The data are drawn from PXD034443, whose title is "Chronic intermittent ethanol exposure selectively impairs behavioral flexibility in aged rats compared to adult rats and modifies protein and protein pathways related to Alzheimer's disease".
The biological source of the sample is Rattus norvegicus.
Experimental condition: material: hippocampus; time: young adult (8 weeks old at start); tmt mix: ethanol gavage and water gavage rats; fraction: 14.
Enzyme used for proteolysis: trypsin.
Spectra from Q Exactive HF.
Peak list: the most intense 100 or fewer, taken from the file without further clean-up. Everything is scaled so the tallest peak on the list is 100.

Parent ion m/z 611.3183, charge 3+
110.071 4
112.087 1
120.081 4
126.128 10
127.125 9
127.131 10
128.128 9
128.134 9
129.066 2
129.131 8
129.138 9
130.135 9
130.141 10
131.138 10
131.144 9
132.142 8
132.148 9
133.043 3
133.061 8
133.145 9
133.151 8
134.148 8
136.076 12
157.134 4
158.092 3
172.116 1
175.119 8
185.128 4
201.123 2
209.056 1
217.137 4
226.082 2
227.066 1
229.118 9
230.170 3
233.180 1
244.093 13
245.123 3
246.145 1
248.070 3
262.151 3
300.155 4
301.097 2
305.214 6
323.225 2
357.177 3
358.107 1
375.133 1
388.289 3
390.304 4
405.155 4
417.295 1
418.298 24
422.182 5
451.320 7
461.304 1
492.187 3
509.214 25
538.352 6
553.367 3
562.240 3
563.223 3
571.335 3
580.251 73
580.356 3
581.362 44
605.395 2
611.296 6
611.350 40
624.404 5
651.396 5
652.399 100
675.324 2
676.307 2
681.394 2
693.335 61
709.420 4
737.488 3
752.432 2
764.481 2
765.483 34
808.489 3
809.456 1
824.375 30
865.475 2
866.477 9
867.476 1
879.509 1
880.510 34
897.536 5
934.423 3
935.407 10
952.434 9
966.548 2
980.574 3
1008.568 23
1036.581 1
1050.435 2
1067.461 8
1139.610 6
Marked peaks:
175.12: y1
262.15: y2
422.18: y3
509.21: y4
580.25: y5
693.34: y6
824.38: y7
952.43: y8
1067.46: y9
418.30: b1
581.36: b2
652.40: b3
765.48: b4
880.51: b5
1008.57: b6
1139.61: b7
158.09: y1-NH3
245.12: y2-NH3
405.16: y3-NH3
492.19: y4-NH3
562.24: y5-H2O
563.22: y5-NH3
675.32: y6-H2O
676.31: y6-NH3
934.42: y8-H2O
935.41: y8-NH3
1050.44: y9-NH3
390.30: a1
553.37: a2
624.40: a3
737.49: a4
980.57: a6
157.13: int(AL-CO)
185.13: int(AL)
201.12: int(LD-CO)
229.12: int(LD)
244.09: int(DQ)
248.07: int(SC[Carbamidomethyl])
300.16: int(ALD)
357.18: int(LDQ)
375.13: int(DQM)
112.09: immonium R-NH3
133.04: immonium C(cam)
136.08: immonium Y
305.21: tag ion
126.13: reporter
127.13: reporter
127.13: reporter
128.13: reporter
128.13: reporter
129.13: reporter
129.14: reporter
130.14: reporter
130.14: reporter
131.14: reporter
131.14: reporter
132.14: reporter
132.15: reporter
133.15: reporter
133.15: reporter
134.15: reporter
Call: [TMTpro]-LYALDQMIASC[Carbamidomethyl]SR
Certainty: 99%
Close rivals: none
Modified residues: a TMTpro tag on the N-terminus and carbamidomethylation on C11; Chemical formula: C72[13C]7H131N19[15N]2O24S2; Calculated mass: 1830.9293 Da; Precursor error: +2.1 ppm; Matched intensity: 83%; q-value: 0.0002; Protein match: RB1-inducible coiled-coil protein 1 (Rb1cc1, D3ZHK4); Taxon: Rattus norvegicus; Residues whose order the peaks leave open: none